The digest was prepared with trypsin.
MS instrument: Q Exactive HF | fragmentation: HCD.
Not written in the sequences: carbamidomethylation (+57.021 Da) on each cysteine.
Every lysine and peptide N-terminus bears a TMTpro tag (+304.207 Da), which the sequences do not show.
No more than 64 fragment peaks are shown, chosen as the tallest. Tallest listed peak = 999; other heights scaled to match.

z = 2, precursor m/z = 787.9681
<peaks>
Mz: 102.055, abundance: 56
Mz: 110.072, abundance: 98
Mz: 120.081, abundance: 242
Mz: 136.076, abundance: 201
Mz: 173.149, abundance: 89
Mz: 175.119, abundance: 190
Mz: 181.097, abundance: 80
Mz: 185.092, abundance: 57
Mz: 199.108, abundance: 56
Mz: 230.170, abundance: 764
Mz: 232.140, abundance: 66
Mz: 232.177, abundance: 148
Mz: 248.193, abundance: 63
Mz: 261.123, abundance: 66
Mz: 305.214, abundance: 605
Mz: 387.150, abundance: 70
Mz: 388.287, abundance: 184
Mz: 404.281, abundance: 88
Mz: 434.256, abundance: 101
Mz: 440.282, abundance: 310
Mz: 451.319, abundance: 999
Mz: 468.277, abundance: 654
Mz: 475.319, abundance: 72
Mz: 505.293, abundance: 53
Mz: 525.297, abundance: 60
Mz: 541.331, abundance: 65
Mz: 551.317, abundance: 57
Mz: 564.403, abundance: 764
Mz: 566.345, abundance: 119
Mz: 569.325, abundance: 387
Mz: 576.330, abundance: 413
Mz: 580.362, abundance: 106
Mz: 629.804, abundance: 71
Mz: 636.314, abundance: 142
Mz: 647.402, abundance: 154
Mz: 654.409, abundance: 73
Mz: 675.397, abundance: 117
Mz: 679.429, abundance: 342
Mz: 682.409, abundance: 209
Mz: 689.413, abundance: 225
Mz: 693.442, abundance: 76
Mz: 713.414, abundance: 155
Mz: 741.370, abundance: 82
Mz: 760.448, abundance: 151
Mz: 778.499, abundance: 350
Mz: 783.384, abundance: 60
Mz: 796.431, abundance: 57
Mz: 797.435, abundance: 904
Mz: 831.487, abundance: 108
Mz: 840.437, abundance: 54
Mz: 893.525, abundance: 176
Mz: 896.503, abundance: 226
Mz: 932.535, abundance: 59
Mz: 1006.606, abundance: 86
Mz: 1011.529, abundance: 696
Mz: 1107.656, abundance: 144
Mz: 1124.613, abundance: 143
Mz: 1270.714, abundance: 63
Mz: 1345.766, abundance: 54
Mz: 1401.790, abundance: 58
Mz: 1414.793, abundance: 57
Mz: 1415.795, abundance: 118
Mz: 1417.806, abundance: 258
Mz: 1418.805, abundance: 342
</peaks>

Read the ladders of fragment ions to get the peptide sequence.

Precursor record: m/z 787.9681 | charge 2+ | neutral mass 1573.922 Da.

y ladder, starting at 19.018 for water plus a proton, read from the C-terminus:
y1 451.319: +432.301 = K(+304.21)
y2 564.403: +113.084 = L/I
y3 679.429: +115.026 = D
y4 778.499: +99.070 = V
y5 893.525: +115.026 = D
y6 1006.606: +113.081 = L/I
y7 1107.656: +101.050 = T
Last y ion to MH+: 467.27 = Y with the terminal +304.21

For the b series, read from the N-terminus and start from a proton (1.007):
b1 468.277: +467.270 = Y with the terminal +304.21
b2 569.325: +101.048 = T
b3 682.409: +113.084 = L/I
b4 797.435: +115.026 = D
b5 896.503: +99.068 = V
b6 1011.529: +115.026 = D
b7 1124.613: +113.084 = L/I
Delta (MH+ - H2O - last b): 432.31 = K(+304.21)

The spectrum is assigned to YTLDVDLK, calculated mass 1573.921 Da. The masses do not tell L from I, so that choice is not read from the ladders.

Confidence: confident, 99%
Peaks accounted for: [(136.08, "immonium Y"), (305.21, "intact tag"), (440.28, "a1"), (451.32, "y1"), (468.28, "b1"), (541.33, "a2"), (551.32, "b2-H2O"), (564.40, "y2"), (569.33, "b2"), (654.41, "a3"), (679.43, "y3"), (682.41, "b3"), (778.50, "y4"), (797.44, "b4"), (893.53, "y5"), (896.50, "b5"), (1006.61, "y6"), (1011.53, "b6"), (1107.66, "y7"), (1124.61, "b7")]